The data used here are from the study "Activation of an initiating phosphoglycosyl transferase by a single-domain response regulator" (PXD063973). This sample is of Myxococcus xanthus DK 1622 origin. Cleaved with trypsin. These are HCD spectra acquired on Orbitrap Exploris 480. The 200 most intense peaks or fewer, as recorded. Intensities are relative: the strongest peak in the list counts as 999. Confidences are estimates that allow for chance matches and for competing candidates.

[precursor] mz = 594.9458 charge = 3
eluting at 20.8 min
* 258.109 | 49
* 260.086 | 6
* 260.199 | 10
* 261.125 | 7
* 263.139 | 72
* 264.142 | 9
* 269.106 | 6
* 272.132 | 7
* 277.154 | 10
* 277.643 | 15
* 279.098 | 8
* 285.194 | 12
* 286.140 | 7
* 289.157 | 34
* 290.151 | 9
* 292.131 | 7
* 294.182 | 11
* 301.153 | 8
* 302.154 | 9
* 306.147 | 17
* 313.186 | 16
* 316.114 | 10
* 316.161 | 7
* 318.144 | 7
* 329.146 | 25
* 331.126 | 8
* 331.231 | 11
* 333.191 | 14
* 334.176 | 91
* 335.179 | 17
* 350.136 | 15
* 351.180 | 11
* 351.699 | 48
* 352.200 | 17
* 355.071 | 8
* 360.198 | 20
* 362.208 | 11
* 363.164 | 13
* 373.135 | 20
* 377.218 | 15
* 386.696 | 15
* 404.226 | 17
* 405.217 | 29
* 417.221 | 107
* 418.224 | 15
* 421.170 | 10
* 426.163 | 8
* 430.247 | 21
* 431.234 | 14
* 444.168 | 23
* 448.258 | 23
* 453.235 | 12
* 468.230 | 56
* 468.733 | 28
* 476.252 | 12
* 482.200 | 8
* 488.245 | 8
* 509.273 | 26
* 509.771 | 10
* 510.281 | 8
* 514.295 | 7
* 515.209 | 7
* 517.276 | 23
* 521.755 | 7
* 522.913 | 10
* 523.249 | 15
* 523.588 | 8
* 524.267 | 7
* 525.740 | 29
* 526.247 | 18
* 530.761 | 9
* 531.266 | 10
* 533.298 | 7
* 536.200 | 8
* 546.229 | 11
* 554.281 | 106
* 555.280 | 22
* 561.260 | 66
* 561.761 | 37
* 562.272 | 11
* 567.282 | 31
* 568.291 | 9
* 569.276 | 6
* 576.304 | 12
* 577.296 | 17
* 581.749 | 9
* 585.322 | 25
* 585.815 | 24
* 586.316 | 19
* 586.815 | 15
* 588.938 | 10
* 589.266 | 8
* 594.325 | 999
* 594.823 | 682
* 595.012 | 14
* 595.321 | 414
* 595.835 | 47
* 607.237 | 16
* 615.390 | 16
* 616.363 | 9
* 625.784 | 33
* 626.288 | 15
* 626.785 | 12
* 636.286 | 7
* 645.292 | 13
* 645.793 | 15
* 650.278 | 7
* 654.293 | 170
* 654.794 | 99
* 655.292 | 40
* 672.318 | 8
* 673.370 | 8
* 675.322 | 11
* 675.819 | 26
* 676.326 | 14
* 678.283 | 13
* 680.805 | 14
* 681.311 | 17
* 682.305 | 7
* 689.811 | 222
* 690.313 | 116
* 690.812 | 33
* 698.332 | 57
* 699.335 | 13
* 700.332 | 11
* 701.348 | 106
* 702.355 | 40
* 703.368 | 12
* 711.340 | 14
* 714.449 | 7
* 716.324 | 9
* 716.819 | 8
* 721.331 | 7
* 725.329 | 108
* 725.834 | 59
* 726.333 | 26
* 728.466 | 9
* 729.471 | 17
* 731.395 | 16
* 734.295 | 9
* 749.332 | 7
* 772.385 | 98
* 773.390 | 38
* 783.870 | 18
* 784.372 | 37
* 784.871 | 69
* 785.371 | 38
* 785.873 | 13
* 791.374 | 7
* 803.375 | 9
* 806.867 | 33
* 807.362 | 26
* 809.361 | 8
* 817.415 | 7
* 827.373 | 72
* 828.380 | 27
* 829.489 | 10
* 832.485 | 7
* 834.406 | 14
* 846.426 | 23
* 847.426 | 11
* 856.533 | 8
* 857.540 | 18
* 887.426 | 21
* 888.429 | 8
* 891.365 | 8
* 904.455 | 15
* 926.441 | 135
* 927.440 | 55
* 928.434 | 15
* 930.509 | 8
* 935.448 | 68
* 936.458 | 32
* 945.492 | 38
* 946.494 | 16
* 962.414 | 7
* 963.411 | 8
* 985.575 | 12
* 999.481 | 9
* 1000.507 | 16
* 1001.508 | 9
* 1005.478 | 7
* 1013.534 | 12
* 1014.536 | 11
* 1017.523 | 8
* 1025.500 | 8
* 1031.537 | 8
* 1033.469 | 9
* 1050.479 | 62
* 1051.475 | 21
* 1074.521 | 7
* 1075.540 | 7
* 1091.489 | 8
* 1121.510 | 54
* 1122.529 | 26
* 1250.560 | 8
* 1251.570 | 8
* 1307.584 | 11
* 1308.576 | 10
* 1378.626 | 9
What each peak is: 289.157 y2, 360.198 y3, 417.221 y4, 554.281 y5, 277.643 y5++, 701.348 y6, 351.180 y6++, 772.385 y7, 386.696 y7++, 935.448 y8, 468.230 y8++, 1050.479 y9, 525.740 y9++, 1121.510 y10, 561.260 y10++, 1250.560 y11, 625.784 y11++, 1307.584 y12, 654.293 y12++, 1378.626 y13, 689.811 y13++, 725.329 y14++, 806.867 y15++, 334.176 b3, 405.217 b4, 476.252 b5, 272.132 y2-NH3, 645.292 y12-H2O++, 680.805 y13-H2O++, 716.324 y14-H2O++, 316.161 b3-H2O, 377.218 a4, 448.258 a5, 588.938 precursor-H2O+++, 258.109 internal AGE, 277.154 internal LY, 279.098 internal DY, 306.147 internal YAA, 316.114 internal EAD, 329.146 internal AAGE, 350.136 internal ADY, 363.164 internal YAAG, 373.135 internal GEAD, 421.170 internal ADYA, 335.179 b3 13C, 418.224 y4 13C, 468.733 y8++ 13C, 526.247 y9++ 13C, 555.280 y5 13C, 561.761 y10++ 13C, 626.288 y11++ 13C, 626.785 y11++ 13C2, 645.793 y12-H2O++ 13C, 654.794 y12++ 13C, 655.292 y12++ 13C2, 681.311 y13-H2O++ 13C, 690.313 y13++ 13C, 690.812 y13++ 13C2, 702.355 y6 13C, 725.834 y14++ 13C, 726.333 y14++ 13C2, 773.390 y7 13C, 807.362 y15++ 13C, 936.458 y8 13C, 1051.475 y9 13C, 1251.570 y11 13C, 1308.576 y12 13C
ID: GLYAAGEADYAFHGANR [near certain, 99%]
Mods: none; Monoisotopic mass: 1781.8121 Da; Mass error: +1.9 ppm; Neutral mass: 1781.816 Da; Cleavage: one end was not made by the enzyme; Stretches of unproven order: G1-L2, N16-R17